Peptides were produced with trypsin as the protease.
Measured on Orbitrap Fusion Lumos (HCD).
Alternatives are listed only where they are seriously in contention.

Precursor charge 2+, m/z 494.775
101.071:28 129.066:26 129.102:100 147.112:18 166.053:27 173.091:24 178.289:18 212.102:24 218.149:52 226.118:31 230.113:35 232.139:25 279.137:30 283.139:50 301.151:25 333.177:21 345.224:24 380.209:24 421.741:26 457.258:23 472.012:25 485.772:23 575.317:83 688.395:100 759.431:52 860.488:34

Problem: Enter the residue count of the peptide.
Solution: 9 amino acid residues.

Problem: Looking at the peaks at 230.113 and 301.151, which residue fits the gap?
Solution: The gap comes to 71.038. The residue that fits is alanine (A), residue mass 71.037.

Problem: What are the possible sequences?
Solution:
1. GATAIK(gg)DAK 99%

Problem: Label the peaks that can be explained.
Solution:
688.40 → y5
129.10 → y1-H2O
575.32 → y4
218.15 → y2
759.43 → y6
283.14 → b4-H2O
230.11 → b3
860.49 → y7
101.07 → a2
421.74 → y7-H2O²⁺
129.07 → b2
301.15 → b4
212.10 → b3-H2O
173.09 → internal-AT
485.77 → prec-H2O²⁺
457.26 → y8-H2O²⁺
333.18 → y3
147.11 → y1

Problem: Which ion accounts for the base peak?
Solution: The peak at m/z 688.395 is y5: the last 5 residues (IKDAK), charge 1+.